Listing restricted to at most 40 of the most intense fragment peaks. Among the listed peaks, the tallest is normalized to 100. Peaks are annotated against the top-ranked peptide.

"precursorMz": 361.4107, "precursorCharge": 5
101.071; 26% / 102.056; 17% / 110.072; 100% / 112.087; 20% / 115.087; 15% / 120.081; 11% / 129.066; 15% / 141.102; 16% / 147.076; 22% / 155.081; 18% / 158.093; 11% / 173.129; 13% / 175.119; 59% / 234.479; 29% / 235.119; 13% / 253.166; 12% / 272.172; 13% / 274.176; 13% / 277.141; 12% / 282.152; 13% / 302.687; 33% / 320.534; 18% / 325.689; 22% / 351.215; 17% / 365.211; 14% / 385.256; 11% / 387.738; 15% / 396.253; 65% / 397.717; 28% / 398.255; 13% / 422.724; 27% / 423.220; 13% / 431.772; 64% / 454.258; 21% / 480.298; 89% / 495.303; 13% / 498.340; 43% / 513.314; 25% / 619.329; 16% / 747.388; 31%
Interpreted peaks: y1 at 175.119, y4 at 498.340, y6^2+ at 396.253, y7^2+ at 431.772, y8^2+ at 480.298, y8^3+ at 320.534, b2 at 155.081, b5 at 495.303, b7^2+ at 365.211, b8^2+ at 422.724, b8^3+ at 282.152, y1-NH3 at 158.093, y6-NH3^2+ at 387.738, int(GA-CO) at 101.071, int(GA) at 129.066, int(PH) at 235.119, imm. H at 110.072, imm. R-NH3 at 112.087
Peptide call: PGALRPHDPAHRPLLR (confidence 0.99)
Modified residues: none
Chemical formula: C80H131N29O19
Monoisotopic mass: 1802.0176 Da
Precursor mass error: -0.3 ppm
Intensity explained: 61%
Cleavages seen: 8 of 15
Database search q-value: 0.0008
Protein match: Extracellular serine/threonine protein kinase FAM20C (FAM20C, Q8IXL6)
Protein's organism: Homo sapiens
Cleavage: one end was not made by the enzyme
Residues whose order the peaks leave open: P1-G2, A3-R5, P6-H7, H11-R12, P13-L15

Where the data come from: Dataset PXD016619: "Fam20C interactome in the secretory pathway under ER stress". Origin (species): Homo sapiens. Conditions of this sample: strain: HepG2; material: cells; genotype: FLAG-tagged Fam20C overexpression; extract: anti-FLAG immunoprecipitation, in-gel digest. Cleaved with trypsin. Instrument: Q Exactive, HCD.